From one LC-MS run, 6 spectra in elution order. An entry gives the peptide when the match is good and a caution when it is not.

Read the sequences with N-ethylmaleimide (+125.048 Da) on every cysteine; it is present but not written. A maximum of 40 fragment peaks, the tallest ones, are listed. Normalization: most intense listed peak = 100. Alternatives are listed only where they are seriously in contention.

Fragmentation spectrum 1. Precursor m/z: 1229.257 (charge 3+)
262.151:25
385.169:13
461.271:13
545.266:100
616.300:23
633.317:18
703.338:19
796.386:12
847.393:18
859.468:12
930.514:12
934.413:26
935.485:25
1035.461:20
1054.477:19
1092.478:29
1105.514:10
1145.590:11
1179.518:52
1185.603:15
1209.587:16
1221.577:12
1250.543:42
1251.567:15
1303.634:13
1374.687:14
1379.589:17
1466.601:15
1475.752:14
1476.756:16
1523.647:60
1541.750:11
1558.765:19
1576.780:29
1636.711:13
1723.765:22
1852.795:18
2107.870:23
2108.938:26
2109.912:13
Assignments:
* 262.151 = y(2)
* 385.169 = int. PSAE
* 545.266 = y(5)
* 616.300 = y(6)
* 703.338 = y(7)
* 847.393 = y(9)
* 859.468 = b(8)
* 930.514 = b(9)
* 934.413 = y(10)
* 1035.461 = y(11)
* 1054.477 = y(23)++
* 1092.478 = y(12)
* 1145.590 = b(11)
* 1179.518 = y(13)
* 1250.543 = y(14)
* 1374.687 = b(14)
* 1379.589 = y(15)
* 1466.601 = y(16)
* 1475.752 = b(15)
* 1476.756 = b(15) isotope
* 1523.647 = y(17)
* 1558.765 = b(16)-H2O
* 1576.780 = b(16)
* 1636.711 = y(18)
* 1723.765 = y(19)
* 1852.795 = y(20)
Proposed peptides:
* LGVPHNQLASQTGATTPSAESLGSEASGTSGSSAPGESR as its M+2 isotope (almost certain)
Elemental formula: C149H243N47O62 | Share of listed intensity explained: 75% | Stretches of unproven order: L1-L8, S10-Q11, T12-A14, P17-A19, G31-S32, P35-E37, S38-R39

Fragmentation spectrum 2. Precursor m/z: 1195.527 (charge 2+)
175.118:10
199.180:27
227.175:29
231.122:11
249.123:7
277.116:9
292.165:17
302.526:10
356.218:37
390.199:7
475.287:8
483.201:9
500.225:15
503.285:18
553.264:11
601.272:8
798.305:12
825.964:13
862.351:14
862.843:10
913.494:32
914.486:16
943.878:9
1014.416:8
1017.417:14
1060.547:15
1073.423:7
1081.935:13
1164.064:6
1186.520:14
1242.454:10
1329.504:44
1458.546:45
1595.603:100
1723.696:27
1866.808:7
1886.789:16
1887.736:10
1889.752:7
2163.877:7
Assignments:
* 175.118 = y(1)
* 199.180 = a(2)
* 227.175 = b(2)
* 249.123 = int. EF-CO
* 277.116 = int. EF
* 292.165 = int. YK
* 356.218 = b(3)
* 390.199 = int. IEF
* 483.201 = y(3)-NH3
* 500.225 = y(3)
* 503.285 = b(4)
* 553.264 = int. IEFY
* 601.272 = y(4)
* 798.305 = y(11)++
* 862.351 = y(12)++
* 913.494 = b(7)-H2O
* 914.486 = b(7)-NH3
* 943.878 = y(13)++
* 1014.416 = y(7)
* 1017.417 = y(14)++
* 1060.547 = b(8)
* 1073.423 = y(15)-NH3++
* 1081.935 = y(15)++
* 1186.520 = prec-NH3++
* 1242.454 = y(8)
* 1329.504 = y(9)
* 1458.546 = y(10)
* 1595.603 = y(11)
* 1723.696 = y(12)
Proposed peptides:
* LIEFYKHESCGQCTPCR as its M+1 isotope (almost certain)
Elemental formula: C104H153N27O32S3 | Share of listed intensity explained: 85% | Stretches of unproven order: G11-C13, P15-C16

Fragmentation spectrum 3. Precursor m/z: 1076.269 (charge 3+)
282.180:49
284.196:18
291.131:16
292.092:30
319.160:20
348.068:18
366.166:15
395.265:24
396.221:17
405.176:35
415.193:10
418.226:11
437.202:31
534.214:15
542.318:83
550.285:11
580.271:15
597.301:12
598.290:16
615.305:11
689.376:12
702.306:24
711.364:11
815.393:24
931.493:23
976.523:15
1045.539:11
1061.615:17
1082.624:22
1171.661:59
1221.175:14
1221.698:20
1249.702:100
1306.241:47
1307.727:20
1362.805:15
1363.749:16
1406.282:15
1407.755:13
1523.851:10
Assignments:
* 284.196 = b(3)
* 931.493 = y(8)
Proposed peptides:
* VALLLLEKEVLDKNDM[+15.9949]VELLGPRPFTEK as its M+1 isotope (less likely)

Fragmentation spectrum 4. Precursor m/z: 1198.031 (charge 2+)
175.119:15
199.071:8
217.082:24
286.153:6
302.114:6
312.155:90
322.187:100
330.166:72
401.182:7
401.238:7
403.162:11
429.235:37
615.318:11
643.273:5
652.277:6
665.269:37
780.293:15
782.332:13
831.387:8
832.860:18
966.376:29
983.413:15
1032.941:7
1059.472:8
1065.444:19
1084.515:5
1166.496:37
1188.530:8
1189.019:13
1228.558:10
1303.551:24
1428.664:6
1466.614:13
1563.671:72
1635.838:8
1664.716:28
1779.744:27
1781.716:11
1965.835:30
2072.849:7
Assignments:
* 175.119 = y(1)
* 199.071 = b(2)-H2O
* 217.082 = b(2)
* 286.153 = int. VW
* 302.114 = int. WD
* 312.155 = b(3)-H2O
* 322.187 = y(2)
* 330.166 = b(3)
* 401.182 = int. VWD
* 401.238 = a(4)
* 403.162 = int. WDT
* 429.235 = b(4)
* 615.318 = b(5)
* 643.273 = y(9)-H2O++
* 652.277 = y(9)++
* 665.269 = y(4)
* 780.293 = y(5)
* 782.332 = y(11)++
* 831.387 = b(7)
* 832.860 = y(12)++
* 966.376 = y(6)
* 983.413 = y(14)++
* 1032.941 = y(15)++
* 1065.444 = y(7)
* 1166.496 = y(8)
* 1188.530 = prec-H2O++
* 1189.019 = prec-NH3++
* 1228.558 = b(10)
* 1303.551 = y(9)
* 1428.664 = b(12)
* 1466.614 = y(10)
* 1563.671 = y(11)
* 1664.716 = y(12)
* 1779.744 = y(13)
* 1965.835 = y(14)
* 2072.849 = b(16)
Proposed peptides:
* DTLVWDTPYHTVWDCDFR as its M+1 isotope (almost certain)
Elemental formula: C110H148N26O33S | Share of listed intensity explained: 96% | Stretches of unproven order: D1-T2, C15-D16

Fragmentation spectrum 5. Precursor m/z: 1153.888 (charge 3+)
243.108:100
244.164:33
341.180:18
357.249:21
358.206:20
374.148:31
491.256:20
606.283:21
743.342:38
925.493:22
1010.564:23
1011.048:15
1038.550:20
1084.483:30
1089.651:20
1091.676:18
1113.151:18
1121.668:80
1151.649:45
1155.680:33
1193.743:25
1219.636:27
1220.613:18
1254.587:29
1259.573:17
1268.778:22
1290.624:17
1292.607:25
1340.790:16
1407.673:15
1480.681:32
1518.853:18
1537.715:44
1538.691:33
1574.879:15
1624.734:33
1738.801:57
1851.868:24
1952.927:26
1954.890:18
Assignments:
* 243.108 = b(2)
* 374.148 = b(3)
* 491.256 = y(4)
* 606.283 = y(5)
* 743.342 = y(6)
* 1084.483 = y(8)
* 1254.587 = y(10)
* 1480.681 = y(12)
* 1537.715 = y(13)
* 1624.734 = y(14)
* 1738.801 = y(15)
* 1851.868 = y(16)
* 1952.927 = y(17)
Proposed peptides:
* NQMNGTLTAVESFLTINSGPEGLCIHDGTWK as its M+1 isotope (more likely than not)
* NQMN[+0.9840]GTLTAVESFLTINSGPEGLCIHDGTWK (less likely)

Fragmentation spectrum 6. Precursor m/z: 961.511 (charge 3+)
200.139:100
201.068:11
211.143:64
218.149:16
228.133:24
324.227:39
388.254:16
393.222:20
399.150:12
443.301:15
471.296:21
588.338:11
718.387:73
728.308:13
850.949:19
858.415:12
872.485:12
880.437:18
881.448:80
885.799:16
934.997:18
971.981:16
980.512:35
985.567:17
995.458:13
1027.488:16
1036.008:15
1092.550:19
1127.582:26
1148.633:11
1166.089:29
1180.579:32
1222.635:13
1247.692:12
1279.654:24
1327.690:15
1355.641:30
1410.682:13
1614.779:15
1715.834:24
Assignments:
* 200.139 = a(2)
* 211.143 = int. IP
* 218.149 = y(2)
* 228.133 = b(2)
* 324.227 = int. IPL
* 388.254 = y(4)
* 471.296 = int. PLLF
* 588.338 = y(6)
* 858.415 = y(16)++
* 880.437 = y(8)
* 881.448 = y(8) isotope
* 971.981 = y(18)++
* 995.458 = y(9)
* 1027.488 = y(19)-NH3++
* 1036.008 = y(19)++
* 1092.550 = y(20)++
* 1166.089 = y(21)++
* 1180.579 = y(11)
* 1222.635 = y(22)++
* 1279.654 = y(12)
* 1327.690 = y(24)++
* 1410.682 = y(13)
* 1614.779 = y(15)
* 1715.834 = y(16)
Proposed peptides:
* NIPLLFLQNITGFMVGKDYEAEGIAK as its M+1 isotope (almost certain)
Elemental formula: C133H209N31O38S | Share of listed intensity explained: 66% | Stretches of unproven order: N1-I2, P3-L4, N9-I10, G12-F13, G16-K17, Y19-E20, A21-E22, G23-I24, A25-K26

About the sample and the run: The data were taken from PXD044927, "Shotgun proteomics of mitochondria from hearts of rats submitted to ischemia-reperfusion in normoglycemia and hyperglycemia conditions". Species sampled: Rattus norvegicus. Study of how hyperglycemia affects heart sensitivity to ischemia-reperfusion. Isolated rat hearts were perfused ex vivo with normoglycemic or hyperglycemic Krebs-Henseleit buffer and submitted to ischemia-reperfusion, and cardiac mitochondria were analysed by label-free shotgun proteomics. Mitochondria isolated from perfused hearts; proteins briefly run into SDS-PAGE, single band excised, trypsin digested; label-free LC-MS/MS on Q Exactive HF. The sample: material: cardiac mitochondria; treatment: ex vivo ischemia-reperfusion; medium: hyperglycemic Krebs-Henseleit buffer. Peptides were produced with trypsin as the protease. Spectra from Q Exactive HF.